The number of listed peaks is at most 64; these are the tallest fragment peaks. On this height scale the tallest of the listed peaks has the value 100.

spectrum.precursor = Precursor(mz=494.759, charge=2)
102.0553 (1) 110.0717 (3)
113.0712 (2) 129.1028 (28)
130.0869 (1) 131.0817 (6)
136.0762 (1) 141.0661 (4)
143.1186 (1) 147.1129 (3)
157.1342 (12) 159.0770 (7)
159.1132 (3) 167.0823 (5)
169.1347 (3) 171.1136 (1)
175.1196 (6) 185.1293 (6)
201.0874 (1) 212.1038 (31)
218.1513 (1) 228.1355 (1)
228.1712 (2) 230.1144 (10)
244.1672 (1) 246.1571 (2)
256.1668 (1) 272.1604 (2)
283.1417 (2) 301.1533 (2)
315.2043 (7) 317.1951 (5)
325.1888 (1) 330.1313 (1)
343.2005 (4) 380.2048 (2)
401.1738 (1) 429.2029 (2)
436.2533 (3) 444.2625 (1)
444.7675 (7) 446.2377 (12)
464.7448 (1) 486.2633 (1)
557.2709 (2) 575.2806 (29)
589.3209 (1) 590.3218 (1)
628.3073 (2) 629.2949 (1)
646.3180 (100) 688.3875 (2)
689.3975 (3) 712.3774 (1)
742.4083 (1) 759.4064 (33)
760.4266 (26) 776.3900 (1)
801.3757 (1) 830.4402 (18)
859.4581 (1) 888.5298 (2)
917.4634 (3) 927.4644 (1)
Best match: ASAIAEEAAR (0.99)
Modified residues: none | Molecular formula: C40H69N13O16 | Explained intensity: 71% | Bond coverage: 8 of 9 | From protein: Response regulator (DVU_2580, Q728M3) | Location: 1221-1230 | Neutral mass: 987.503 Da
Fragment annotation:
| m/z | ion |
|---|---|
| 102.0553 | E immonium |
| 131.0817 | a2 |
| 141.0661 | b2-H2O |
| 157.1342 | int AI-CO |
| 159.0770 | b2 |
| 175.1196 | y1 |
| 185.1293 | int AI |
| 201.0874 | int AE |
| 212.1038 | b3-H2O |
| 230.1144 | b3 |
| 246.1571 | y2 |
| 256.1668 | int AIA |
| 272.1604 | int SAI |
| 315.2043 | a4 |
| 317.1951 | y3 |
| 325.1888 | b4-H2O |
| 330.1313 | int AEE |
| 343.2005 | b4 |
| 380.2048 | y7^2+ |
| 446.2377 | y4 |
| 557.2709 | y5-H2O |
| 575.2806 | y5 |
| 628.3073 | y6-H2O |
| 629.2949 | y6-NH3 |
| 646.3180 | y6 |
| 759.4064 | y7 |
| 830.4402 | y8 |

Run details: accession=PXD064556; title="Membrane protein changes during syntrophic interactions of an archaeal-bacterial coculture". The study covers Nitratidesulfovibrio vulgaris str. Hildenborough and Methanococcus maripaludis S2. The proteins were cleaved with trypsin. MS instrument: Orbitrap Exploris 480 | fragmentation: HCD.